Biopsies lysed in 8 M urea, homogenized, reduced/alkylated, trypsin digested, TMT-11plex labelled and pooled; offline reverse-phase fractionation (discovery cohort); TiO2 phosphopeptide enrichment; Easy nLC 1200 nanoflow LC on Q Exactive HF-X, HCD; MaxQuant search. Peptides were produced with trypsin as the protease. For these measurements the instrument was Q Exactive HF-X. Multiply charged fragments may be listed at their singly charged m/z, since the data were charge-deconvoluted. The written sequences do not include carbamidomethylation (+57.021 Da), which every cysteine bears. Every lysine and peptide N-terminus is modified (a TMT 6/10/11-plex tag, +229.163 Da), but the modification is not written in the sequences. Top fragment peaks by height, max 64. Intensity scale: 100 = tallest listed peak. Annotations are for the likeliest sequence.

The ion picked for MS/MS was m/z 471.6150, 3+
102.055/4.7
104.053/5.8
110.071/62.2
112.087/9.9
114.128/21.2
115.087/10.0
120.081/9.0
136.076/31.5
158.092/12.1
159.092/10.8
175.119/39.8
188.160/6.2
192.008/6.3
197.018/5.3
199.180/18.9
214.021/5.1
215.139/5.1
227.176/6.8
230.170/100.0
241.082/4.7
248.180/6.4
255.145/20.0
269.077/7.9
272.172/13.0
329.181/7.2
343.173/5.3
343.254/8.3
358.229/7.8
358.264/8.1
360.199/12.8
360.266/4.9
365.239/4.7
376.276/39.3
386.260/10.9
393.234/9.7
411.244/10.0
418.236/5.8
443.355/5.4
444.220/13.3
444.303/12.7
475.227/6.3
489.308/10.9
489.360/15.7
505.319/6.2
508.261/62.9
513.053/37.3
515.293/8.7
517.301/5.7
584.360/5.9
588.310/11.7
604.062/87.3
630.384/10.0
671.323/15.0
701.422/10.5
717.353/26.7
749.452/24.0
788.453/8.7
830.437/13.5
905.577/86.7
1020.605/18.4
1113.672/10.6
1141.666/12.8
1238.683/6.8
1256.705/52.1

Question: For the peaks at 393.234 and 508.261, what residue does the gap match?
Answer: The separation is 115.027, consistent with asparagine (N) with deamidation at residue mass 115.027.

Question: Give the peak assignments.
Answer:
175.12 y1
272.17 y2
905.58 y5
1020.61 y6
393.23 b1
508.26 b2
671.32 b3
1141.67 b5
158.09 y1-NH3
255.15 y2-NH3
365.24 a1
1113.67 a5
112.09 imm(R-NH3)
136.08 imm(Y)
230.17 tag ion

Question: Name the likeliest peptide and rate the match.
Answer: YN(deam)YLKPR - firm, 98%

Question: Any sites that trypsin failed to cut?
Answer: Missed sites: 0.

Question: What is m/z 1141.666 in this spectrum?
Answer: The peak at m/z 1141.666 belongs to b5, i.e. the first 5 residues (YNYLK), charge 1+.

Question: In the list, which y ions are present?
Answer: y1, y2, y5 and y6.